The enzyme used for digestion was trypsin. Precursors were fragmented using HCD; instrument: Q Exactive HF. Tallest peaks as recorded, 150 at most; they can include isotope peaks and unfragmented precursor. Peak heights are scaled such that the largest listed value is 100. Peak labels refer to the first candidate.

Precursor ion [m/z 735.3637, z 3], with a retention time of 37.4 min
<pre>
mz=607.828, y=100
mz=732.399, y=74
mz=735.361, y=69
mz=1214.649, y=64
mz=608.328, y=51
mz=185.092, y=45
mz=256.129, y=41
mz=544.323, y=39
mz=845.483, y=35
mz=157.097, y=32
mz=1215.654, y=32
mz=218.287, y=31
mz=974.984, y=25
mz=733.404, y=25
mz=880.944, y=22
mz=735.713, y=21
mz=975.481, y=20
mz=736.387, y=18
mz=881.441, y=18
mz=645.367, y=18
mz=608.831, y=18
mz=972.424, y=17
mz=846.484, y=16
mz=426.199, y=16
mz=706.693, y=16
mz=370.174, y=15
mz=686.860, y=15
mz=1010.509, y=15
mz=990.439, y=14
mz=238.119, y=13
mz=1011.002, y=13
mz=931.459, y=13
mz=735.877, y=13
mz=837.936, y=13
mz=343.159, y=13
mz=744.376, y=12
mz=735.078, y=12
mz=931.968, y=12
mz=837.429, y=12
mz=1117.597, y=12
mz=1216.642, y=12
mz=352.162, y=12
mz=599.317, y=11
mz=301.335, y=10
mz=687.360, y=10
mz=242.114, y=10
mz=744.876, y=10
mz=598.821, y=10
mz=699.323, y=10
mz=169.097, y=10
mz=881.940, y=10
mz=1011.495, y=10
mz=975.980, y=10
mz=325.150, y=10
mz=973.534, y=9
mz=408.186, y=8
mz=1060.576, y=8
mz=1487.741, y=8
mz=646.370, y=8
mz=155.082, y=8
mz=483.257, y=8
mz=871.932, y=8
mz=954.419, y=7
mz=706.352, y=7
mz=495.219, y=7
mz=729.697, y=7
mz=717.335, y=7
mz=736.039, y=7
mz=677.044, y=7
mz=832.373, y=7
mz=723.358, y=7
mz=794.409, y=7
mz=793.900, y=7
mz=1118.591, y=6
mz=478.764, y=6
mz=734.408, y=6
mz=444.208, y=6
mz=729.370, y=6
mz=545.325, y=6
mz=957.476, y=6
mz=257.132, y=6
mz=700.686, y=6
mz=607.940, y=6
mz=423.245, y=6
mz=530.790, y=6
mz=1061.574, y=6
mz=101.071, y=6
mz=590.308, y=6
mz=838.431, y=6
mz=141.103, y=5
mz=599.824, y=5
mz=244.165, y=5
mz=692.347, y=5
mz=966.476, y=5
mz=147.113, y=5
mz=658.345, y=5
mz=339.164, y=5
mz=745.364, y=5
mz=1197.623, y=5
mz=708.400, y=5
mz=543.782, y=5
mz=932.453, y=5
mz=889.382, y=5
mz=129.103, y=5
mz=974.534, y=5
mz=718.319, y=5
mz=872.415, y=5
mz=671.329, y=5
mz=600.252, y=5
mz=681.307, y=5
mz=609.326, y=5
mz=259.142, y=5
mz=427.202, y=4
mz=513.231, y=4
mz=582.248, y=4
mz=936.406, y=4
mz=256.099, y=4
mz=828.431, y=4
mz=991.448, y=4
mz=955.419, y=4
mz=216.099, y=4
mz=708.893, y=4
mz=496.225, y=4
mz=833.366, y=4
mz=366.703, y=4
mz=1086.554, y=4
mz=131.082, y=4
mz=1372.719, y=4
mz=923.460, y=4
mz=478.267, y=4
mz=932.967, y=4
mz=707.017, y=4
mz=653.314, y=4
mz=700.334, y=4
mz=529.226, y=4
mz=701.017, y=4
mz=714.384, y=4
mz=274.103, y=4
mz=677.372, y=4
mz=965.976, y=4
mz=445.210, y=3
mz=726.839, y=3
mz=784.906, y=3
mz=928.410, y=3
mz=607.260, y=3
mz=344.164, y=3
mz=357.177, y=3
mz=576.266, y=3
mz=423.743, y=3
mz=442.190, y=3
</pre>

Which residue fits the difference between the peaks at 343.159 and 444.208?
It works out to 101.049, which fits threonine (T) (residue mass 101.048).

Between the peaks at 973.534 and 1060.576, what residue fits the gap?
Peak-to-peak difference 87.042; matches serine (S), residue mass 87.032.

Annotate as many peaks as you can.
| m/z | ion |
|---|---|
| 101.071 | imm Q |
| 129.103 | y1-H2O+ |
| 141.103 | internal PA-CO |
| 147.113 | y1+ |
| 155.082 | internal PG |
| 157.097 | a2+ |
| 169.097 | internal PA |
| 185.092 | b2+ |
| 216.099 | internal SQ |
| 238.119 | b3-H2O+ |
| 242.114 | internal PGS |
| 256.129 | b3+ |
| 257.132 | b3+ 13C |
| 274.103 | internal N[Deamidated]GT |
| 325.150 | b4-H2O+ |
| 343.159 | b4+ |
| 344.164 | b4+ 13C |
| 357.177 | internal PAST |
| 366.703 | y7++ |
| 370.174 | internal PGSQ |
| 423.245 | y8++ |
| 423.743 | y8++ 13C |
| 426.199 | b5-H2O+ |
| 427.202 | b5-H2O+ 13C |
| 444.208 | b5+ |
| 445.210 | b5+ 13C |
| 478.267 | y9-H2O++ |
| 478.764 | y9-NH3++ |
| 483.257 | internal PGSQL |
| 513.231 | b6-H2O+ |
| 530.790 | y10++ |
| 544.323 | y5+ |
| 545.325 | y5+ 13C |
| 598.821 | y12-H2O++ |
| 599.317 | y12-NH3++ |
| 599.824 | y12-NH3++ 13C |
| 607.828 | y12++ |
| 608.328 | y12++ 13C |
| 608.831 | y12++ 13C2 |
| 645.367 | y6+ |
| 646.370 | y6+ 13C |
| 658.345 | y13++ |
| 686.860 | y14++ |
| 687.360 | y14++ 13C |
| 699.323 | b8-H2O+ |
| 706.352 | y22+++ |
| 706.693 | y22+++ 13C |
| 714.384 | y7-H2O+ |
| 717.335 | b8+ |
| 729.370 | prec-H2O+++ |
| 732.399 | y7+ |
| 733.404 | y7+ 13C |
| 734.408 | y7+ 13C2 |
| 735.361 | prec+++ |
| 744.376 | y15++ |
| 744.876 | y15++ 13C |
| 784.906 | y16-H2O++ |
| 793.900 | y16++ |
| 794.409 | y16++ 13C |
| 828.431 | y17-H2O++ |
| 832.373 | b9+ |
| 837.429 | y17++ |
| 837.936 | y17++ 13C |
| 838.431 | y17++ 13C2 |
| 845.483 | y8+ |
| 846.484 | y8+ 13C |
| 871.932 | y18-H2O++ |
| 880.944 | y18++ |
| 881.441 | y18++ 13C |
| 881.940 | y18++ 13C2 |
| 889.382 | b10+ |
| 931.459 | y19++ |
| 931.968 | y19++ 13C |
| 957.476 | b20++ |
| 965.976 | y20-H2O++ |
| 966.476 | y20-NH3++ |
| 972.424 | b11-H2O+ |
| 973.534 | y9+ |
| 974.534 | y9+ 13C |
| 974.984 | y20++ |
| 975.481 | y20++ 13C |
| 975.980 | y20++ 13C2 |
| 990.439 | b11+ |
| 991.448 | b11+ 13C |
| 1010.509 | y21++ |
| 1011.002 | y21++ 13C |
| 1011.495 | y21++ 13C2 |
| 1060.576 | y10+ |
| 1061.574 | y10+ 13C |
| 1117.597 | y11+ |
| 1118.591 | y11+ 13C |
| 1197.623 | y12-NH3+ |
| 1214.649 | y12+ |
| 1215.654 | y12+ 13C |
| 1372.719 | y14+ |
| 1487.741 | y15+ |

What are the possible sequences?
SPASTSSVN[Deamidated]GTPGSQLSTPRSGK
Chance of being right: 99%
Competing matches: nothing close